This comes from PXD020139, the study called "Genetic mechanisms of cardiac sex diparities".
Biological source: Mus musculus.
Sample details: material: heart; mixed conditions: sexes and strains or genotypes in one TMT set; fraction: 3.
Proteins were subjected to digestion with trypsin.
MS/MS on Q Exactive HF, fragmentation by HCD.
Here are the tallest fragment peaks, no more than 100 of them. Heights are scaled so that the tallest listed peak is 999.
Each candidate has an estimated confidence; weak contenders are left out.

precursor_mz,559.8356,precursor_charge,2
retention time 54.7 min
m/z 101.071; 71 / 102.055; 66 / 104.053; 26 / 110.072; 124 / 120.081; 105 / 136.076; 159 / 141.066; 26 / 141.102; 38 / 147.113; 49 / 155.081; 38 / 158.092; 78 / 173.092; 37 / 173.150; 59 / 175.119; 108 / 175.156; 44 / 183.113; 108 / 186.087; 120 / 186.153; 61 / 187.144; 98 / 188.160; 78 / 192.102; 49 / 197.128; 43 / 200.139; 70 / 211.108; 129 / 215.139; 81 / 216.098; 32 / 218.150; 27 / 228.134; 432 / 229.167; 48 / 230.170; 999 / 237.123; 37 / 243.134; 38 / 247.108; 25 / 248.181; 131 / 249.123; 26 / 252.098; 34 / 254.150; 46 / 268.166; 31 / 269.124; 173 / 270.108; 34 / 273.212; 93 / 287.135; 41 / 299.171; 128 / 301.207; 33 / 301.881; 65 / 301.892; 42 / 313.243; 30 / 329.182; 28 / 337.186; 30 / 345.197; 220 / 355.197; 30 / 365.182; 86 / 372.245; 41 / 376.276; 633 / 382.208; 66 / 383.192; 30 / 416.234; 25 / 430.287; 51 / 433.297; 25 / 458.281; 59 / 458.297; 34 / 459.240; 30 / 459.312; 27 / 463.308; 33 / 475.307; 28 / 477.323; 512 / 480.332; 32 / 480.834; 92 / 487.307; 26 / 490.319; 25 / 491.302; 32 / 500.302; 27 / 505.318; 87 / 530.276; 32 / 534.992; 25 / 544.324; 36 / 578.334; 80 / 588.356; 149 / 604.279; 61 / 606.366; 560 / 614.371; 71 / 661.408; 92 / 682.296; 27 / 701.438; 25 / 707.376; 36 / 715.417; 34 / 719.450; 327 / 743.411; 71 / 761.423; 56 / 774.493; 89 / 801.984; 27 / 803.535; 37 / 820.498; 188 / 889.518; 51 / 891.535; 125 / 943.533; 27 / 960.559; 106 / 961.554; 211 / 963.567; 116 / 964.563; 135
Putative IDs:
1. INATLETK[TMT6plex]: confident, 99%
Monoisotopic mass: 1117.6546 Da
Share of listed intensity explained: 49%
Cleavages seen: 6 of 7
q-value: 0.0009
Order not shown by the fragments: I1-N2
Labelled peaks: 230.170 = intact tag; 376.276 = y1; 606.366 = y3; 477.323 = y2; 228.134 = b2; 719.450 = y4; 820.498 = y5; 269.124 = internal NAT-H2O; 588.356 = y3-H2O; 211.108 = b2-NH3; 299.171 = b3; 891.535 = y6; 200.139 = a2; 102.055 = immonium E; 382.208 = b4-H2O; 287.135 = internal NAT; 383.192 = b4-NH3; 459.312 = y2-H2O; 701.438 = y4-H2O